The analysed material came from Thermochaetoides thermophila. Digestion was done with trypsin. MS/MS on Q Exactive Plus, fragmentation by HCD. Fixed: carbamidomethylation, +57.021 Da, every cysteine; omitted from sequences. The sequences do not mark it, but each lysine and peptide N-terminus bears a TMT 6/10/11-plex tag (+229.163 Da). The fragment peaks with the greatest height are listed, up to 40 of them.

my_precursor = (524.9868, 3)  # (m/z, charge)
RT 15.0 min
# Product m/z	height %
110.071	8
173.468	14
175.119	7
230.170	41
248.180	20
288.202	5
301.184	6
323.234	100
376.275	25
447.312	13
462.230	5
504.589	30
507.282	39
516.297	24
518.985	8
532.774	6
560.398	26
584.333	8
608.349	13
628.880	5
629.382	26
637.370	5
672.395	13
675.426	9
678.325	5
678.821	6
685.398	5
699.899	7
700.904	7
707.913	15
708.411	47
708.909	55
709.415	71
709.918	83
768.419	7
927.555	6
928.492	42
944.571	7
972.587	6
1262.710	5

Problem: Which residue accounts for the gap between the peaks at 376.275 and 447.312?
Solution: gap=71.037; residue=alanine (A); residue mass=71.037

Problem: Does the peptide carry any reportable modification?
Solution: No modification to report.

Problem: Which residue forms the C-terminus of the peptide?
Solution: The residue is lysine (K).

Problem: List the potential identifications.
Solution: GSARPSLDIAK
Probability: 0.99

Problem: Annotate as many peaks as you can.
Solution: 230.17 [cleaved tag], 301.18 [b4^2], 376.28 [y1], 447.31 [y2], 507.28 [b8^2], 518.99 [prec-H2O^3], 560.40 [y3], 584.33 [b4-NH3], 675.43 [y4], 768.42 [b6-NH3], 972.59 [y7]

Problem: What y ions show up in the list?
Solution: y1, y2, y3, y4 and y7.